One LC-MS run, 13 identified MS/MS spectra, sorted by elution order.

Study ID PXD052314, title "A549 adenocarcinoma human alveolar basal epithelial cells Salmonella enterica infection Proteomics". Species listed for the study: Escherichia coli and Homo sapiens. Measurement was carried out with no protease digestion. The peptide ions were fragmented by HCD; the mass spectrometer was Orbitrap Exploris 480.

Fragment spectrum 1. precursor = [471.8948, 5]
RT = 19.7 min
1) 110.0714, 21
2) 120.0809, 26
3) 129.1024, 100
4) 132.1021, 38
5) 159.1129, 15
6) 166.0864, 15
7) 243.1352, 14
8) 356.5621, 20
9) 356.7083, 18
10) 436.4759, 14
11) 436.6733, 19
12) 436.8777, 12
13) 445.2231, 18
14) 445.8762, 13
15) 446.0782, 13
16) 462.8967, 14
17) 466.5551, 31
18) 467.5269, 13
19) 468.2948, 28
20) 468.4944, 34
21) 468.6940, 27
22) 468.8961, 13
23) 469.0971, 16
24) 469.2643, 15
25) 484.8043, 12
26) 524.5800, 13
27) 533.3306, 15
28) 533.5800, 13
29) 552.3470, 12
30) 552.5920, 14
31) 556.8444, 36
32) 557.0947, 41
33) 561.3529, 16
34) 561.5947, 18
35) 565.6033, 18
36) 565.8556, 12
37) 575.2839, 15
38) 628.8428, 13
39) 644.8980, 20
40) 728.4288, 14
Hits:
- PKSKRDKKVSLTKTAKKGLEL 0.90
Calculated monoisotopic mass: 2354.4373 Da
Protein's organism: Homo sapiens
Observed mass: 2354.438 Da
Order taken from the database: P1-D6, S10-T14, A15-E20
Labelled peaks:
m/z 132.1021: y1
m/z 644.8980: y12(2+)
m/z 356.7083: b6(2+)
m/z 484.8043: b8(2+)
m/z 356.5621: b9(3+)
m/z 533.3306: b14(3+)
m/z 243.1352: y2-18
m/z 468.2948: prec-18(5+)
m/z 468.4944: prec-17(5+)
m/z 468.6940: prec-17(5+) M+1
m/z 468.8961: prec-17(5+) M+2
m/z 469.0971: prec-17(5+) M+3

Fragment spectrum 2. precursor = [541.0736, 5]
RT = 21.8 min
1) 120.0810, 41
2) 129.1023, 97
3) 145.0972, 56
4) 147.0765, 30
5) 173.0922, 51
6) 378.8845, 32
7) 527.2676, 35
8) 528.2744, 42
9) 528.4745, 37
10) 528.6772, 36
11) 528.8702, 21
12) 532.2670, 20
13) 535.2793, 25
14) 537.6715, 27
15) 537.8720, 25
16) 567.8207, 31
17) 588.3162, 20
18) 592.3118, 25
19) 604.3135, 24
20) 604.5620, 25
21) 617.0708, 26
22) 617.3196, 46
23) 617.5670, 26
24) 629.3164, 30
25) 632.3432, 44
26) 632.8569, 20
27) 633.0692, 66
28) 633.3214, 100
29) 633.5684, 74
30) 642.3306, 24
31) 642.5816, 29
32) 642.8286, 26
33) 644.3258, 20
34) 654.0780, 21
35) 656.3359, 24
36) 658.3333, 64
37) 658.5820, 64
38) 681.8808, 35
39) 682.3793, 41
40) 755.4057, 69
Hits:
- ATDDRKEGM[+15.9949]TAFVEKRKANFKDQ 0.90
Calculated monoisotopic mass: 2700.3290 Da
Protein's organism: Homo sapiens
Observed mass: 2700.332 Da
Order taken from the database: A1-T2, D3-E7, G8-A11, K15-D22
Labelled peaks:
m/z 147.0765: y1
m/z 567.8207: y9(2+)
m/z 378.8845: y9(3+)
m/z 632.3432: y10(2+)
m/z 681.8808: y11(2+)
m/z 755.4057: y12(2+)
m/z 629.3164: y16(3+)
m/z 173.0922: b2
m/z 145.0972: a2
m/z 528.2744: prec-64(5+)
m/z 537.6715: prec-17(5+)
m/z 120.0810: immonium F
m/z 528.4745: prec-64(5+) M+1
m/z 528.6772: prec-64(5+) M+2
m/z 537.8720: prec-17(5+) M+1
m/z 682.3793: y11(2+) M+1

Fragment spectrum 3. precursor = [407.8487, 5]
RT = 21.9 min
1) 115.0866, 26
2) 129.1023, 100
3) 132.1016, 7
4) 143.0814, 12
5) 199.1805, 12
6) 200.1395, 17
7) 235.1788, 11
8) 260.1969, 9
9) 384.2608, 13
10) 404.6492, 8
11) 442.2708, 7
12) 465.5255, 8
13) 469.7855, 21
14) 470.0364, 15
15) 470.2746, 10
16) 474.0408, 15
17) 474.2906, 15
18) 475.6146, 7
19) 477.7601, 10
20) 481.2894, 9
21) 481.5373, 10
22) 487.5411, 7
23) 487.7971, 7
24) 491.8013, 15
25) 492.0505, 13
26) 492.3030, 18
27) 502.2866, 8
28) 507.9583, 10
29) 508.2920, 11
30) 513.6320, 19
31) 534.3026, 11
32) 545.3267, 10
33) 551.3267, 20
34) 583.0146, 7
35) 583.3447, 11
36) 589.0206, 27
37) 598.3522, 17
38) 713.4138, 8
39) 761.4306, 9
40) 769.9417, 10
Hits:
- AAKIINTKKLSARDHQKL 0.99
Calculated monoisotopic mass: 2034.2062 Da
Observed mass: 2034.207 Da
Order taken from the database: T7-K8, S11-Q16
Labelled peaks:
m/z 132.1016: y1
m/z 260.1969: y2
m/z 477.7601: y8(2+)
m/z 534.3026: y9(2+)
m/z 598.3522: y10(2+)
m/z 475.6146: y12(3+)
m/z 769.9417: y13(2+)
m/z 513.6320: y13(3+)
m/z 551.3267: y14(3+)
m/z 589.0206: y15(3+)
m/z 143.0814: b2
m/z 384.2608: b4
m/z 508.2920: y4-17
m/z 761.4306: y13-17(2+)
m/z 115.0866: a2

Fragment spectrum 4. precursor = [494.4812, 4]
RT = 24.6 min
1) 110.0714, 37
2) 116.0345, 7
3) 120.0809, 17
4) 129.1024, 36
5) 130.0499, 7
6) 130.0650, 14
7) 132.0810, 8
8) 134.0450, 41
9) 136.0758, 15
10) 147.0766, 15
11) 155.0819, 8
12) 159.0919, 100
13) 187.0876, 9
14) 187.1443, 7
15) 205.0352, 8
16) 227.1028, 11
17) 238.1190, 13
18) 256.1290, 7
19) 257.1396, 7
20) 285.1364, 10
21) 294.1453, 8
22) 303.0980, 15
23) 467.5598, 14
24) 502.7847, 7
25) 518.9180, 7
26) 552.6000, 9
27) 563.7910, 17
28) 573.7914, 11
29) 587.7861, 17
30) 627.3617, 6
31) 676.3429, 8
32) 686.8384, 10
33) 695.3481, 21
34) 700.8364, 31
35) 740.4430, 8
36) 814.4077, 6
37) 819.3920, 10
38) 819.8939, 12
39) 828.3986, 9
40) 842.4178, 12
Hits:
- HFHRMEKAHPEPGTWD 0.90
Calculated monoisotopic mass: 1973.8955 Da
Protein's organism: Homo sapiens
Observed mass: 1973.896 Da
Order taken from the database: H1-F2, H3-H9, P10-E11, P12-G13
Labelled peaks:
m/z 134.0450: y1
m/z 285.1364: b2
m/z 587.7861: b9(2+)
m/z 700.8364: b11(2+)
m/z 467.5598: b11(3+)
m/z 518.9180: b13(3+)
m/z 828.3986: b14(2+)
m/z 552.6000: b14(3+)
m/z 116.0345: y1-18
m/z 819.3920: b14-18(2+)
m/z 257.1396: a2
m/z 155.0819: PG internal
m/z 227.1028: PE internal
m/z 238.1190: PGT-18 internal
m/z 256.1290: PGT internal
m/z 110.0714: immonium H
m/z 120.0809: immonium F
m/z 159.0919: immonium W
m/z 819.8939: b14-18(2+) M+1

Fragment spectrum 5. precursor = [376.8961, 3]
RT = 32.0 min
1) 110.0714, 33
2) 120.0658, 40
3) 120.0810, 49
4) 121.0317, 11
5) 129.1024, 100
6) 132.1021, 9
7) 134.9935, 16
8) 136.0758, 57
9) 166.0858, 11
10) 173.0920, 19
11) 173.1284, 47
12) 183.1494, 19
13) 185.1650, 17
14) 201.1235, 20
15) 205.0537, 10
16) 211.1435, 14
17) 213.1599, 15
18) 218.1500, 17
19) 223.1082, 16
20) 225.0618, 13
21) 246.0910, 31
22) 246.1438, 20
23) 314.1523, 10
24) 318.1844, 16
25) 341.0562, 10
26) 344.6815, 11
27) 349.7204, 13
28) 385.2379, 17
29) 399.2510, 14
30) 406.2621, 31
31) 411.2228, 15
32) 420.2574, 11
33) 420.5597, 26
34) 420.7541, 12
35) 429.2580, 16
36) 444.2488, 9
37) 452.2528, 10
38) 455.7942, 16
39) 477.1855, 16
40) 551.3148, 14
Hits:
- RSGKSPILVAT 0.90
Calculated monoisotopic mass: 1127.6663 Da
Observed mass: 1127.666 Da
Order taken from the database: R1-K4, S5-L8, V9-A10
Labelled peaks:
m/z 120.0658: y1
m/z 429.2580: b4
m/z 420.2574: b8(2+)
m/z 173.0920: y2-18
m/z 385.2379: y4-18

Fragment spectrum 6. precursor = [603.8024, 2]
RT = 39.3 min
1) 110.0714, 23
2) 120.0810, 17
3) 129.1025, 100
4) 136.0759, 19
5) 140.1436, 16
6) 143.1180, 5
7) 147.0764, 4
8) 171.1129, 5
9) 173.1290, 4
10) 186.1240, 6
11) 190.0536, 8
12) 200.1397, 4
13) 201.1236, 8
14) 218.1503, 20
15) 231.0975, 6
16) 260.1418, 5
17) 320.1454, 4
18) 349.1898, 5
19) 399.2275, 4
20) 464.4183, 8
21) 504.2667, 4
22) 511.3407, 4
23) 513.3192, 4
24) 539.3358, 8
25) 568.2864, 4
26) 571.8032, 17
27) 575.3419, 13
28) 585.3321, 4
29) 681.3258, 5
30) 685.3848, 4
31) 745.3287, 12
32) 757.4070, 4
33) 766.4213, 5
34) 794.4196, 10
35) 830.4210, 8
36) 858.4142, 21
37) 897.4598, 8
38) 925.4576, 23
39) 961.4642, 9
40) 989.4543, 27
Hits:
- [+42.0106]-M[+15.9949]DGRVQLMKA 0.90
Calculated monoisotopic mass: 1205.5897 Da
Protein's organism: Homo sapiens
Observed mass: 1205.590 Da
Order taken from the database: D2-Q6, K9-A10
Labelled peaks:
m/z 218.1503: y2
m/z 349.1898: y3
m/z 190.0536: b1
m/z 745.3287: b6
m/z 858.4142: b7
m/z 989.4543: b8
m/z 200.1397: y2-18
m/z 201.1236: y2-17
m/z 794.4196: b7-64
m/z 925.4576: b8-64
m/z 830.4210: a7
m/z 961.4642: a8
m/z 571.8032: prec-64(2+)

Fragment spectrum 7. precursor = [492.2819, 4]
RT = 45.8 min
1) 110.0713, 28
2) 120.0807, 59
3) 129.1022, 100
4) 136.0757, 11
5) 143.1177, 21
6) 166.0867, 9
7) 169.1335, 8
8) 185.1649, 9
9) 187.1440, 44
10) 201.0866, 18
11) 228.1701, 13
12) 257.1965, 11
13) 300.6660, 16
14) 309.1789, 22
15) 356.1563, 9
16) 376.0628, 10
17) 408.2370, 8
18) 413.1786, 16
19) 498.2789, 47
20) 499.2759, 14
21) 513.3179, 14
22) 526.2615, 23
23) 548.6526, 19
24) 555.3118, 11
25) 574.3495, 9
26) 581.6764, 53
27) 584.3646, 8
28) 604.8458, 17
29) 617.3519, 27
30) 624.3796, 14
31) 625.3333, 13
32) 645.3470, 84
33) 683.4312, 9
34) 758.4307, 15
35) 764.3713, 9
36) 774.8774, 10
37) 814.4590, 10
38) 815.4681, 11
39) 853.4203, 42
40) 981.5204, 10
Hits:
- GRIGNFIVKKPMVLGHEA 0.99
Calculated monoisotopic mass: 1965.0982 Da
Protein's organism: Homo sapiens
Observed mass: 1965.098 Da
Order taken from the database: G1-N5, P11-M12, H16-A18
Labelled peaks:
m/z 356.1563: y3
m/z 413.1786: y4
m/z 526.2615: y5
m/z 625.3333: y6
m/z 853.4203: y8
m/z 981.5204: y9
m/z 555.3118: y10(2+)
m/z 604.8458: y11(2+)
m/z 498.2789: b5
m/z 645.3470: b6
m/z 758.4307: b7
m/z 201.0866: y2-18
m/z 617.3519: a6
m/z 228.1701: VK internal
m/z 257.1965: KK internal
m/z 110.0713: immonium H
m/z 120.0807: immonium F

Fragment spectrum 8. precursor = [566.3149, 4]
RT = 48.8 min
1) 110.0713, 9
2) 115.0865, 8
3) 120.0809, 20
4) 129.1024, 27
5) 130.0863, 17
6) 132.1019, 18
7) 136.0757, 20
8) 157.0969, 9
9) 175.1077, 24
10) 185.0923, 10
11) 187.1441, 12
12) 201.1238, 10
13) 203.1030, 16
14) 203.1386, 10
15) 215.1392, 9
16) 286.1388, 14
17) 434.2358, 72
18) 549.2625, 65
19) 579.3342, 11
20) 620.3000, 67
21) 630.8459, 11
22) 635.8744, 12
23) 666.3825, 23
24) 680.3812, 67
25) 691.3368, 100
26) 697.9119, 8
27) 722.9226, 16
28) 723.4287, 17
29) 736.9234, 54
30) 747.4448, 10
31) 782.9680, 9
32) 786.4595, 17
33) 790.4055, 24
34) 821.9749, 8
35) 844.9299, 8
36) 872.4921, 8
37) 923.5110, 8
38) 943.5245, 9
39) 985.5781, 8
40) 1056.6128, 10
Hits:
- TTTLAFKFRHGVIVAADSRAT 0.90
Calculated monoisotopic mass: 2261.2280 Da
Protein's organism: Homo sapiens
Observed mass: 2261.230 Da
Order taken from the database: T3-L4, A5-G11, S18-T21
Labelled peaks:
m/z 434.2358: y4
m/z 549.2625: y5
m/z 620.3000: y6
m/z 691.3368: y7
m/z 790.4055: y8
m/z 923.5110: y17(2+)
m/z 203.1030: b2
m/z 630.8459: b11(2+)
m/z 680.3812: b12(2+)
m/z 736.9234: b13(2+)
m/z 786.4595: b14(2+)
m/z 821.9749: b15(2+)
m/z 185.0923: b2-18
m/z 286.1388: b3-18
m/z 175.1077: a2
m/z 129.1024: GV-28 internal
m/z 157.0969: GV internal
m/z 187.1441: TL-28 internal
m/z 215.1392: TL internal
m/z 110.0713: immonium H
m/z 120.0809: immonium F

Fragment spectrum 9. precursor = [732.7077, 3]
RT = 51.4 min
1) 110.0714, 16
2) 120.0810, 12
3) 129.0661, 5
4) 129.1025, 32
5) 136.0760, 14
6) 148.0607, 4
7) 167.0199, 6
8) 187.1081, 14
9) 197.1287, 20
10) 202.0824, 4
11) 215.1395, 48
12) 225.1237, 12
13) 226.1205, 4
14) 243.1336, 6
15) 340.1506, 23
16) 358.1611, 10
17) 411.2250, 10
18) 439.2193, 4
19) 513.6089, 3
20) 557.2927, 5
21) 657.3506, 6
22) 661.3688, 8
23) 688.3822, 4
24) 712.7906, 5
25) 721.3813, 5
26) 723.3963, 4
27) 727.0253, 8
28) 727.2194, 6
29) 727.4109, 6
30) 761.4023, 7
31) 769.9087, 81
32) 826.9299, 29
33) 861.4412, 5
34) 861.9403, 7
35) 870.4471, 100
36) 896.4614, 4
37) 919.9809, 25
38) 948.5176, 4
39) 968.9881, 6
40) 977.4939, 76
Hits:
- EIDVSNPQTVGVGRGRFTTY 0.90
Calculated monoisotopic mass: 2195.0971 Da
Protein's organism: Homo sapiens
Observed mass: 2195.101 Da
Order taken from the database: E1-I2, T9-V10, G11-Y20
Labelled peaks:
m/z 557.2927: y10(2+)
m/z 657.3506: y12(2+)
m/z 721.3813: y13(2+)
m/z 769.9087: y14(2+)
m/z 826.9299: y15(2+)
m/z 870.4471: y16(2+)
m/z 919.9809: y17(2+)
m/z 977.4939: y18(2+)
m/z 243.1336: b2
m/z 358.1611: b3
m/z 761.4023: y14-17(2+)
m/z 861.4412: y16-18(2+)
m/z 861.9403: y16-17(2+)
m/z 968.9881: y18-17(2+)
m/z 225.1237: b2-18
m/z 340.1506: b3-18
m/z 439.2193: b4-18
m/z 215.1395: a2
m/z 727.0253: prec-17(3+)
m/z 187.1081: VS internal
m/z 202.0824: SN internal
m/z 226.1205: PQ internal
m/z 120.0810: immonium F
m/z 136.0760: immonium Y

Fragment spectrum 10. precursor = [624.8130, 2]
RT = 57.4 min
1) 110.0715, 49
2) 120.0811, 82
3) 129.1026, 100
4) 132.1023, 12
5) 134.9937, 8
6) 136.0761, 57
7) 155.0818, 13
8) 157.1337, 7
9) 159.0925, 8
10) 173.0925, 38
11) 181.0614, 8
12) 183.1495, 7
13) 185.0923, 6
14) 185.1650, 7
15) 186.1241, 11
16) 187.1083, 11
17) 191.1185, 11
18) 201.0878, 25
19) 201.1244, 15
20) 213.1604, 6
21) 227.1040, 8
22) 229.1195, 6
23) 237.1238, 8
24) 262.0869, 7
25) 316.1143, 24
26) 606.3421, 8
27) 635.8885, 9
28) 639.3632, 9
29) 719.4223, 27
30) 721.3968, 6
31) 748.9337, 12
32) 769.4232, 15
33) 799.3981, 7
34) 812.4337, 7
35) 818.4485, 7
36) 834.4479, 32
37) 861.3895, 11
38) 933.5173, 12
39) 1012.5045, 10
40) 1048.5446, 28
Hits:
- AEDVDLRVNFA 0.99
Calculated monoisotopic mass: 1247.6146 Da
Protein's organism: Homo sapiens
Observed mass: 1247.611 Da
Order taken from the database: A1-E2, V8-N9, F10-A11
Labelled peaks:
m/z 237.1238: y2
m/z 606.3421: y5
m/z 719.4223: y6
m/z 834.4479: y7
m/z 933.5173: y8
m/z 1048.5446: y9
m/z 201.0878: b2
m/z 316.1143: b3
m/z 799.3981: b7
m/z 1012.5045: b9
m/z 173.0925: a2
m/z 201.1244: DL-28 internal
m/z 229.1195: DL internal
m/z 120.0811: immonium F

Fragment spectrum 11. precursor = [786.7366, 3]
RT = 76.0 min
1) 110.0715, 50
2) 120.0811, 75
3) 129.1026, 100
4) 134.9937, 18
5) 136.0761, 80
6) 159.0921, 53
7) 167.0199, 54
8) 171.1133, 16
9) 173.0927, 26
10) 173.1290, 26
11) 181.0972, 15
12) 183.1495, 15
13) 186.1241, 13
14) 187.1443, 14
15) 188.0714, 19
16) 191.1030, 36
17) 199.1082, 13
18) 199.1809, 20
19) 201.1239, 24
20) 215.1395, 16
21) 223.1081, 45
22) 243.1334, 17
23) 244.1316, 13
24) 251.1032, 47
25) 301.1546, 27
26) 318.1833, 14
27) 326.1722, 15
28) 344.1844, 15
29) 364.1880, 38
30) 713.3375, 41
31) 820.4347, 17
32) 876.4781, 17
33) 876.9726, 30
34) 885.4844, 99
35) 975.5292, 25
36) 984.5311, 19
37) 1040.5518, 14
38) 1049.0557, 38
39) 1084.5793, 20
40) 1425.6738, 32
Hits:
- SYLILETLPTEYDSRVKAME 0.90
Calculated monoisotopic mass: 2357.1825 Da
Protein's organism: Homo sapiens
Observed mass: 2357.188 Da
Order taken from the database: S1-Y2, I4-L8, P9-A18, M19-E20
Labelled peaks:
m/z 1425.6738: y12
m/z 713.3375: y12(2+)
m/z 251.1032: b2
m/z 364.1880: b3
m/z 1040.5518: b18(2+)
m/z 223.1081: a2
m/z 326.1722: LET-18 internal
m/z 344.1844: LET internal
m/z 136.0761: immonium Y

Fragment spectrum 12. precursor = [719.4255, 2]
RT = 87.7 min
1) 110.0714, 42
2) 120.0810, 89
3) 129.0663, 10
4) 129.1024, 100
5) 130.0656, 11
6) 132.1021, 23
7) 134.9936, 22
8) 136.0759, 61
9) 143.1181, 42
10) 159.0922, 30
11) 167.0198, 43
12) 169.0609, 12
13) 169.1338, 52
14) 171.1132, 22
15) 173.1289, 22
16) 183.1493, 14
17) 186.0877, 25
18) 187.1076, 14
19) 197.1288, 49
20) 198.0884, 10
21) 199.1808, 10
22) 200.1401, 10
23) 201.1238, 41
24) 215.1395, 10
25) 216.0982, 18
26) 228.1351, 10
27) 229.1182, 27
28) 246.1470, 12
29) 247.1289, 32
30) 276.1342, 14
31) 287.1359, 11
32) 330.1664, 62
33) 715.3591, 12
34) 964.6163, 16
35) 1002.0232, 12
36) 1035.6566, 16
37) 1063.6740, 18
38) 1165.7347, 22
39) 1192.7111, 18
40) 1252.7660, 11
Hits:
- GQSPVLRIIVENL 0.90
Calculated monoisotopic mass: 1436.8351 Da
Protein's organism: Homo sapiens
Observed mass: 1436.836 Da
Order taken from the database: G1-Q2, P4-V10
Labelled peaks:
m/z 132.1021: y1
m/z 246.1470: y2
m/z 1165.7347: y10
m/z 1252.7660: y11
m/z 186.0877: b2
m/z 1063.6740: b10
m/z 1192.7111: b11
m/z 228.1351: y2-18
m/z 229.1182: y2-17
m/z 169.0609: b2-17

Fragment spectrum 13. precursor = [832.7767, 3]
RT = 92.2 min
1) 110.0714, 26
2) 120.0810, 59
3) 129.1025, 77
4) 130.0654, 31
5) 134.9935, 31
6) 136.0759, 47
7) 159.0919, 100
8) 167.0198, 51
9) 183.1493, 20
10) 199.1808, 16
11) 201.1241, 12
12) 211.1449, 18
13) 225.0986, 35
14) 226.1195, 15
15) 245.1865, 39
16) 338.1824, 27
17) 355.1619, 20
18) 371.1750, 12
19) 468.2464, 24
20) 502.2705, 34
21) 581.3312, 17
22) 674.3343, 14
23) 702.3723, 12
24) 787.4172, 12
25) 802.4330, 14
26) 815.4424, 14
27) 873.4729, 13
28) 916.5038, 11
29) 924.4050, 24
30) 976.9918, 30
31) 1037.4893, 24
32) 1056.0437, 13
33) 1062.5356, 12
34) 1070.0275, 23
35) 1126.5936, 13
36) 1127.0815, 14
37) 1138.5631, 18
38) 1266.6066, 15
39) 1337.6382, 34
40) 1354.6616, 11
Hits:
- SHLLNDEDLTQAKPIYGGWLLL 0.90
Calculated monoisotopic mass: 2495.3060 Da
Protein's organism: Homo sapiens
Observed mass: 2495.308 Da
Order taken from the database: S1-H2, L4-D8, T10-Q11, K13-G18
Labelled peaks:
m/z 245.1865: y2
m/z 225.0986: b2
m/z 338.1824: b3
m/z 924.4050: b8
m/z 1037.4893: b9
m/z 1266.6066: b11
m/z 1337.6382: b12
m/z 976.9918: b18(2+)
m/z 1070.0275: b19(2+)
m/z 183.1493: PI-28 internal
m/z 211.1449: PI internal
m/z 674.3343: PIYGGW internal
m/z 110.0714: immonium H
m/z 136.0759: immonium Y
m/z 159.0919: immonium W